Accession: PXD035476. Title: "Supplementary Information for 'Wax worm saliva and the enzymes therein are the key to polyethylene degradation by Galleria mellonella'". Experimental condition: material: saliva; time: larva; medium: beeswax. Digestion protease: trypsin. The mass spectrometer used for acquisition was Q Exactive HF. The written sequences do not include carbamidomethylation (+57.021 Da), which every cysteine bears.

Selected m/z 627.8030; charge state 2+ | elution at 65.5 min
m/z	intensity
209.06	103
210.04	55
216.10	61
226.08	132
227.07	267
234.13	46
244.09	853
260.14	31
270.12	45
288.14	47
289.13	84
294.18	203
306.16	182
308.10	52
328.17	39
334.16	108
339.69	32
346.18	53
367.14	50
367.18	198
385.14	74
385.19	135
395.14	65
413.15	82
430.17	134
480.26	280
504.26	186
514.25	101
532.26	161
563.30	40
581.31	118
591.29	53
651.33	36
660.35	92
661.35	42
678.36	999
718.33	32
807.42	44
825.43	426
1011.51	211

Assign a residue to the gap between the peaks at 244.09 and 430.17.
The gap is 186.08, which matches tryptophan (W), residue mass 186.08.

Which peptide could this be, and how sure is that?
DQWFPTWFK (firm, 99%)

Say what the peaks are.
y2 (294.18), y3 (480.26), y4 (581.31), y5 (678.36), y5^2 (339.69), y6 (825.43), y7 (1011.51), b2 (244.09), b3 (430.17), y4-H2O (563.30), y5-H2O (660.35), y6-H2O (807.42), b2-H2O (226.08), b2-NH3 (227.07), b3-NH3 (413.15), a2 (216.10), int TW-CO (260.14), int TW-H2O (270.12), int TW (288.14), int WF-CO (306.16), int FPT-H2O (328.17), int WF (334.16), int FPT (346.18), int WFPT (532.26)

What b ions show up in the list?
b2 and b3.

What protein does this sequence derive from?
Beta-1,3-glucan-binding protein 1 (bgrp1, Q0E666), residues 467 to 475; it is shared, with other genes numbering 1.